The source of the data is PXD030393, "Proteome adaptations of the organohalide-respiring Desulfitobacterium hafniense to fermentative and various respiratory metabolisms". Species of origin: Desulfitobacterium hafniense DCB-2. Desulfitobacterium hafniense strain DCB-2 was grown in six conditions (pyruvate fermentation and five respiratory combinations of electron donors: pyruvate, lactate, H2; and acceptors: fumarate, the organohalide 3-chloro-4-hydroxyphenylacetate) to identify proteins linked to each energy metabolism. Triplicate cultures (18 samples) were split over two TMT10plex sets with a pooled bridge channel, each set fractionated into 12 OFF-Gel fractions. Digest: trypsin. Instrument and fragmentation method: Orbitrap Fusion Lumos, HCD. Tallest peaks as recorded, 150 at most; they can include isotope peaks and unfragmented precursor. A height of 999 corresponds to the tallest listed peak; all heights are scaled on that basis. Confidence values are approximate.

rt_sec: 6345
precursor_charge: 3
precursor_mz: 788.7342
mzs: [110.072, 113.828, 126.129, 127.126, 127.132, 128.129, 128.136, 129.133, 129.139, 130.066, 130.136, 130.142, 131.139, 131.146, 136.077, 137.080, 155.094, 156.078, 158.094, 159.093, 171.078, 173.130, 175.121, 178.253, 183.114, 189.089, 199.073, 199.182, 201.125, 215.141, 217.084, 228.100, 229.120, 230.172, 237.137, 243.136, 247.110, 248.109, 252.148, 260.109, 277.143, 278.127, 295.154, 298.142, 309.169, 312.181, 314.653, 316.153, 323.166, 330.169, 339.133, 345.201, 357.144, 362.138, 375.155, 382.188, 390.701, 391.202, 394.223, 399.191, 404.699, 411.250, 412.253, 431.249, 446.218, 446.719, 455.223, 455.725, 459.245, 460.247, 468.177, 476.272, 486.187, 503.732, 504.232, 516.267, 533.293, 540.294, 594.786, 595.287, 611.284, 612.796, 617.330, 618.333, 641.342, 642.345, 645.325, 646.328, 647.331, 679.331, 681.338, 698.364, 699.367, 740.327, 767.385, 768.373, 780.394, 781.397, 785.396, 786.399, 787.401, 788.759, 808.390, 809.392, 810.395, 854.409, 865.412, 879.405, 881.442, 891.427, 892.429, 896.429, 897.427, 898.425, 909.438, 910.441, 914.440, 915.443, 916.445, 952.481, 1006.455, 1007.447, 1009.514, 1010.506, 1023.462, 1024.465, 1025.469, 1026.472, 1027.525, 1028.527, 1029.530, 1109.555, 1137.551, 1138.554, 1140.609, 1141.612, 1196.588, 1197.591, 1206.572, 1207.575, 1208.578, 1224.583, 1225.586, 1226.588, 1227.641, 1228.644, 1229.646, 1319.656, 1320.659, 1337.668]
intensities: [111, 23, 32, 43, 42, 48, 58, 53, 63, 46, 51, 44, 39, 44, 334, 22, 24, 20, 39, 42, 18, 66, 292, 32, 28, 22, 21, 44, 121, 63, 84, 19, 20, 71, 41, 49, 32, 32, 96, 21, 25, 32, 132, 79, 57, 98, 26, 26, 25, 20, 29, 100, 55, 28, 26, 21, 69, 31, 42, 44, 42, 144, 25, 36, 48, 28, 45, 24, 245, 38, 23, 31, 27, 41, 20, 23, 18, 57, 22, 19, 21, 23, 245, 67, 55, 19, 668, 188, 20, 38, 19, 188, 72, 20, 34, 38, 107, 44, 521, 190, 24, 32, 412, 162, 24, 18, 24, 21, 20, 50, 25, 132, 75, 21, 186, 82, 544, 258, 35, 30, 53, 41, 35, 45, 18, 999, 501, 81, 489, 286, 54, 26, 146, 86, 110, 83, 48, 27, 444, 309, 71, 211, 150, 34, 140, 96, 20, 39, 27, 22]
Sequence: (tmt)-DNWYTDLSIIESGTEVHR
Probability: 0.99
Theoretical neutral mass: 2363.1596 Da | Error: +8.9 ppm | Explained intensity: 89% | Cleavages seen: 17 of 17 | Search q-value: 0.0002 | Organism: Desulfitobacterium hafniense | Order not shown by the fragments: none
What each peak is: immonium H (110.07), tag reporter (126.13), tag reporter (127.13), tag reporter (127.13), tag reporter (128.13), tag reporter (128.14), tag reporter (129.13), tag reporter (129.14), tag reporter (130.14), tag reporter (130.14), tag reporter (131.14), tag reporter (131.15), immonium Y (136.08), immonium Y isotope (137.08), y1-NH3 (158.09), immonium W (159.09), internal LS-CO (173.13), y1 (175.12), internal LS-H2O (183.11), internal TD-CO (189.09), internal TD-H2O (199.07), internal LS (201.13), internal IE-CO (215.14), internal TD (217.08), internal DL (229.12), cleaved tag (230.17), internal VH (237.14), internal IE (243.14), y2-NH3 (295.15), internal DLS-H2O (298.14), y2 (312.18), internal DLS (316.15), internal TDL (330.17), b1 (345.20), internal ESGT (375.16), y3-NH3 (394.22), y3 (411.25), y3 isotope (412.25), a2 (431.25), b2 (459.25), b2 isotope (460.25), y4 (540.29), a3 (617.33), a3 isotope (618.33), y5 (641.34), y5 isotope (642.35), b3 (645.33), b3 isotope (646.33), b3 2nd isotope (647.33), y6-NH3 (681.34), y6 (698.36), y6 isotope (699.37), y7-H2O (767.39), y7-NH3 (768.37), a4 (780.39), a4 isotope (781.40), y7 (785.40), y7 isotope (786.40), y7 2nd isotope (787.40), b4 (808.39), b4 isotope (809.39), b4 2nd isotope (810.40), a5 (881.44), b5-H2O (891.43), b5-H2O isotope (892.43), y8-H2O (896.43), y8-H2O isotope (897.43), y8-H2O 2nd isotope (898.43), b5 (909.44), b5 isotope (910.44), y8 (914.44), y8 isotope (915.44), y8 2nd isotope (916.45), b6-H2O (1006.46), y9-H2O (1009.51), y17++ (1010.51), b6 (1024.47), b6 isotope (1025.47), b6 2nd isotope (1026.47), y9 (1027.53), y9 isotope (1028.53), y9 2nd isotope (1029.53), a7 (1109.56), b7 (1137.55), b7 isotope (1138.55), y10 (1140.61), y10 isotope (1141.61), a8 (1196.59), a8 isotope (1197.59), b8-H2O (1206.57), b8-H2O isotope (1207.58), b8-H2O 2nd isotope (1208.58), b8 (1224.58), b8 isotope (1225.59), b8 2nd isotope (1226.59), y11 (1227.64), y11 isotope (1228.64), y11 2nd isotope (1229.65), b9-H2O (1319.66), b9-H2O isotope (1320.66), b9 (1337.67)